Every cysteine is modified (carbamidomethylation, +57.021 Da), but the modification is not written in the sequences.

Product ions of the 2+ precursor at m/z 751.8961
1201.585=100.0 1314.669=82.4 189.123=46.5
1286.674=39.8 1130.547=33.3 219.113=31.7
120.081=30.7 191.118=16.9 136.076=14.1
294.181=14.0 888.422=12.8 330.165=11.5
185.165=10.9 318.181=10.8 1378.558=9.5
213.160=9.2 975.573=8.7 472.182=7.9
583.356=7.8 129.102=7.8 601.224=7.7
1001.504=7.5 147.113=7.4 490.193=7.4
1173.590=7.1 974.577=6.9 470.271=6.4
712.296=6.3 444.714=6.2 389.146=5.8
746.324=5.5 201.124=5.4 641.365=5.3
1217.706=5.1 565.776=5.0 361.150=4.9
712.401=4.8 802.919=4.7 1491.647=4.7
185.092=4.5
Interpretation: [Gln->pyro-Glu]-QNYTELRIEAIVA (0.99)
Mods: cyclisation to pyroglutamate on the N-terminus
Molecular formula: C67H107N17O22
Error: -0.0 ppm
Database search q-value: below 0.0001
Species: Cupriavidus necator
Order not shown by the fragments: Q1-Y3, E5-R7, V12-A13
Ions assigned:
immonium Y 136.076
int(IV-CO) 185.165
y2 189.123
int(IV) 213.160
a3 361.150
b3 389.146
b7++ 444.714
int(RIEA) 470.271
b4-H2O 472.182
b4 490.193
b9++ 565.776
b5-H2O 601.224
b7 888.422
b8 1001.504
b9 1130.547
a10 1173.590
b10 1201.585
a11 1286.674
b11 1314.669
Looks chimeric with: FAVLTDILGDEDHLGDMDFK [z=3] - y1 147.113, b2 219.113, y2 294.181, b3 318.181, y6 712.296, y12 1378.558, y13 1491.647

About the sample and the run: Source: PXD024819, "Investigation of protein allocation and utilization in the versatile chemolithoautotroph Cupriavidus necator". The sample under study is from Cupriavidus necator H16. Digestion enzyme: trypsin. MS2 spectra: HCD, acquired on Q Exactive HF.